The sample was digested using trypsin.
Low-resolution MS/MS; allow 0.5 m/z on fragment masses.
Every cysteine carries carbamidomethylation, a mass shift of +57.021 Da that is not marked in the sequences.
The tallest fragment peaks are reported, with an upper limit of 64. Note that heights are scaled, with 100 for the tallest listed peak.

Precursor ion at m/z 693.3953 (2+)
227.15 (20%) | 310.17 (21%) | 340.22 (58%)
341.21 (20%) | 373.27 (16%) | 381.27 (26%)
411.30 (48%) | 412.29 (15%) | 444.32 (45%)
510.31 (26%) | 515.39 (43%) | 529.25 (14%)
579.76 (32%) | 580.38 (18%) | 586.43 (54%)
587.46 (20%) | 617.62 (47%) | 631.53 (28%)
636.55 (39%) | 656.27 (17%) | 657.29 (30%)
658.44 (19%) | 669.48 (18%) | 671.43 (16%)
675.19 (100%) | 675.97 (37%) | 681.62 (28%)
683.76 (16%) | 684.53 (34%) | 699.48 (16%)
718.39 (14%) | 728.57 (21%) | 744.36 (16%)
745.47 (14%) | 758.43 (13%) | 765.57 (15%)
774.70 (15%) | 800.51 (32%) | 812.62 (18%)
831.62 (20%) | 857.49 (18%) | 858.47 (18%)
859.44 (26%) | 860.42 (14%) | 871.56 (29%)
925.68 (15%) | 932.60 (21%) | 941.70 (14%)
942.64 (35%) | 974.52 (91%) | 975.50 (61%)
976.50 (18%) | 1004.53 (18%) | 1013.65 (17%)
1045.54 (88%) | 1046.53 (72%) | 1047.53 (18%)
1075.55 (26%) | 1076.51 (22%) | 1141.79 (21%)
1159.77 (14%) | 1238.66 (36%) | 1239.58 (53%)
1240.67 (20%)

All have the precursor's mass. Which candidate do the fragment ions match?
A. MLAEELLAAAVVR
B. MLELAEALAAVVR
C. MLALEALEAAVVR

Best fit: A
The counts of b and y ions that match are 12 for A, 9 for B and 7 for C.

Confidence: 0.99
Labelled peaks: {"y6": 586.43, "y4": 444.32, "y5": 515.39, "b9": 942.64, "prec-H2O^2": 684.53, "b7": 800.51, "b8": 871.56, "y11": 1141.79, "b2-H2O": 227.15, "y6 isotope": 587.46, "y8": 812.62, "b6-H2O": 669.48, "b10": 1013.65, "y3": 373.27, "y7": 699.48, "y9": 941.70}